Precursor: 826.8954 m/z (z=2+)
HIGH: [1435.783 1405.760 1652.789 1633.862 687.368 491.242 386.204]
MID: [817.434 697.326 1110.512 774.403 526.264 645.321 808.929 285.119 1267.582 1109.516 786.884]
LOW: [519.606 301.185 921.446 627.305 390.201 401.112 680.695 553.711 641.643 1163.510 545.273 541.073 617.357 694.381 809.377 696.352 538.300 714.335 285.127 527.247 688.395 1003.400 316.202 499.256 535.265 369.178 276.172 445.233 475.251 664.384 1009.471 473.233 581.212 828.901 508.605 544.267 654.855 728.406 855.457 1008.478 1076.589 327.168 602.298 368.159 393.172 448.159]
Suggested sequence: SGLQSATSM(ox)SPVTENK
Confidence in the match: almost certain, 99%
Formula: C66H113N19O28S; Intensity explained: 40%; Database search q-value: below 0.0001
Fragment annotation: y3 at 390.201 | y4 at 491.242 | y6 at 687.368 | y7 at 774.403 | y8 at 921.446 | y9 at 1008.478 | y10 at 1109.516 | y12 at 1267.582 | b4 at 386.204 | b5 at 473.233 | b6 at 544.267 | b7 at 645.321 | y11-NH3 at 1163.510 | b4-NH3 at 369.178 | b6-H2O at 526.264 | b6-NH3 at 527.247 | b7-H2O at 627.305 | b8-H2O at 714.335 | precursor at 1652.789

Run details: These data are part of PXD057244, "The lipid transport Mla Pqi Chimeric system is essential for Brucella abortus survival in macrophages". Sample from Brucella abortus. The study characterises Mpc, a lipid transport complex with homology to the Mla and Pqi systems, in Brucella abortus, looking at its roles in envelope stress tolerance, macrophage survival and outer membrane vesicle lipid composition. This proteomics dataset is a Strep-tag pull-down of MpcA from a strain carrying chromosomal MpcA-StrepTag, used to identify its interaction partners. Cells lysed with DDM buffer and sonicated; avidin blocking; MpcA-StrepTag affinity purification on MagStrep XT beads; FASP tryptic digestion; LC-MS/MS on a timsTOF Pro. Cleavage enzyme: trypsin. Spectra were acquired on timsTOF Pro.